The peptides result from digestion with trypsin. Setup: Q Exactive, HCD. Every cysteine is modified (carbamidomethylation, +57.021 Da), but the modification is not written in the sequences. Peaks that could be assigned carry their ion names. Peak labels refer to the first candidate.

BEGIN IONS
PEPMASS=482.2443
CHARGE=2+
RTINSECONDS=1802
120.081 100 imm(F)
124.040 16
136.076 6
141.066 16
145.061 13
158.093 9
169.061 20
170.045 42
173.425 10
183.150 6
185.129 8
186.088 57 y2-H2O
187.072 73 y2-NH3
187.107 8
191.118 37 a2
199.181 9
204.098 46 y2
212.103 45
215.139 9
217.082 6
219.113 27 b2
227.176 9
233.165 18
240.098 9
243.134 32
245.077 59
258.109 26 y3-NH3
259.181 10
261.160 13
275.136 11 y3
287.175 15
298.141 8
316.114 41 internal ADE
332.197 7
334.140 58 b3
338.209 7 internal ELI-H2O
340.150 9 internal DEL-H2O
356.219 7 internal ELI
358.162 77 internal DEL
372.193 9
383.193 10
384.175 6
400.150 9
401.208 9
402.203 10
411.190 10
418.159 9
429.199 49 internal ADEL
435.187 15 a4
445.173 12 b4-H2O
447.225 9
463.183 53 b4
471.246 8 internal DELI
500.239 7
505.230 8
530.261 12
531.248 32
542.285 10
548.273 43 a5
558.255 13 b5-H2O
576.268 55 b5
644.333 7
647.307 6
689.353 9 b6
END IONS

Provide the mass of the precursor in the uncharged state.
A neutral mass of 962.474 Da follows from (m/z − 1.00728) × 2.

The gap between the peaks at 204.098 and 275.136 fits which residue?
The peaks are 71.038 apart, matching alanine (A) with residue mass 71.037.

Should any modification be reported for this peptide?
No, there is none to report.

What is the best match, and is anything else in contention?
FADELIANA, probability 99%

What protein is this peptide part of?
Fructose-bisphosphate aldolase 6, cytosolic (FBA6, Q9SJQ9), residues 8 to 16 (other genes whose proteins hold it: 2).

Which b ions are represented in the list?
b2, b3, b4, b5 and b6.

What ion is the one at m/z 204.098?
The signal at m/z 204.098 is annotated y2: the last 2 residues (NA), charge 1+.